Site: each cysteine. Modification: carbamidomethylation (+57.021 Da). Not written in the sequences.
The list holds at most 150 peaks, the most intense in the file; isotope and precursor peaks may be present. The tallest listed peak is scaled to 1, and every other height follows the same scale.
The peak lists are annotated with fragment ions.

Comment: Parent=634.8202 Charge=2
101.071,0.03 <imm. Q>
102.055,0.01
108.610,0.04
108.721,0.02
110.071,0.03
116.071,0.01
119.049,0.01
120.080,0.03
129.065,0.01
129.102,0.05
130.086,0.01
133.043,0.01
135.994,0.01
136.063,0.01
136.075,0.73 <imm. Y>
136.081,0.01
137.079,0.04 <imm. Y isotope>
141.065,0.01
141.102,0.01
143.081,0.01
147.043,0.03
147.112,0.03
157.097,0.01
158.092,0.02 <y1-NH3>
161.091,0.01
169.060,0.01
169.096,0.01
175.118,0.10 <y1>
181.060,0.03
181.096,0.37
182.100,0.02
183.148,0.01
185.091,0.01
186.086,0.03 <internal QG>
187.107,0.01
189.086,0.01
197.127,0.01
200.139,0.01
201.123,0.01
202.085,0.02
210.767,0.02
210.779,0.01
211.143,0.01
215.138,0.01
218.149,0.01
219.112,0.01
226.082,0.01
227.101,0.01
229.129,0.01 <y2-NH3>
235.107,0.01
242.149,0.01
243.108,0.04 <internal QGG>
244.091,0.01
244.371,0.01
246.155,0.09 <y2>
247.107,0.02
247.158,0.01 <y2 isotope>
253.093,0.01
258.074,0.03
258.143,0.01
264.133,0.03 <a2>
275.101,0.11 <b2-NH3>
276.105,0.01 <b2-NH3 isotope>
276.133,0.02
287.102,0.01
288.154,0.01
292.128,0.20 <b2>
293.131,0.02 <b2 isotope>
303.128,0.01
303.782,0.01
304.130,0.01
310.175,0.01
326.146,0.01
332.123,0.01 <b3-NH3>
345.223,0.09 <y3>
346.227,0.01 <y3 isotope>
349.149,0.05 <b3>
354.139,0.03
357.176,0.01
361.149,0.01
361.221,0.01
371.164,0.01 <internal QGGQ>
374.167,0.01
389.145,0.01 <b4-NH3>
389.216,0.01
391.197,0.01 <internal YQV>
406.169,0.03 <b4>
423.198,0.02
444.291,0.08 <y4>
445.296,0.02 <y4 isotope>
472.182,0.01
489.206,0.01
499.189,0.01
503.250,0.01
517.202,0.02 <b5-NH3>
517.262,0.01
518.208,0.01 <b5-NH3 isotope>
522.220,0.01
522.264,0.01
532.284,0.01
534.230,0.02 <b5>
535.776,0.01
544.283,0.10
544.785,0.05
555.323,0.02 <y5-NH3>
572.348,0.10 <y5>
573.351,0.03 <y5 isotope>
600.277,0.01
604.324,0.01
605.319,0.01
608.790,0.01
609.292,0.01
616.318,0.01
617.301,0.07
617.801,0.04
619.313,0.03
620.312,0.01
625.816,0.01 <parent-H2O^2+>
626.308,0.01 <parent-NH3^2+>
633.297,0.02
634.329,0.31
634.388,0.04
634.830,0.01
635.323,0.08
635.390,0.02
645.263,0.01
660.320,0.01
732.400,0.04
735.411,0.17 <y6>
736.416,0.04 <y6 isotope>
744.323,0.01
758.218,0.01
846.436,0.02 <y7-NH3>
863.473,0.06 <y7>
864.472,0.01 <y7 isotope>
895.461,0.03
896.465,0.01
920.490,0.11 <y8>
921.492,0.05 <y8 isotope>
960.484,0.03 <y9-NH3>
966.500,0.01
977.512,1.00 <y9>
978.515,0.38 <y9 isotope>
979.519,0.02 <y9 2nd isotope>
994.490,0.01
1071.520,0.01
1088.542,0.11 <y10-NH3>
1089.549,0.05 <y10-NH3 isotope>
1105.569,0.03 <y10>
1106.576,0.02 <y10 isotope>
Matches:
1) YQGGQYQVVAR 0.99
Modified residues: none; Chemical formula: C56H85N17O17; Monoisotopic mass: 1267.6309 Da; Error: -4.0 ppm; Intensity explained: 64%; Bond coverage: 10 of 10; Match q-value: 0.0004; Protein: Hemicentin-2-like (LOC116307268, A0A6P8J0D6); Location: 609-619; Precursor neutral mass: 1267.626 Da; Order not fixed by the main ion series: none

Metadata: Material from Actinia fragacea was analysed. The sample: extract: SDT buffer protein extract, trypsin digest. Cleaved with trypsin. Fragmentation was carried out by HCD, with Q Exactive HF as the instrument.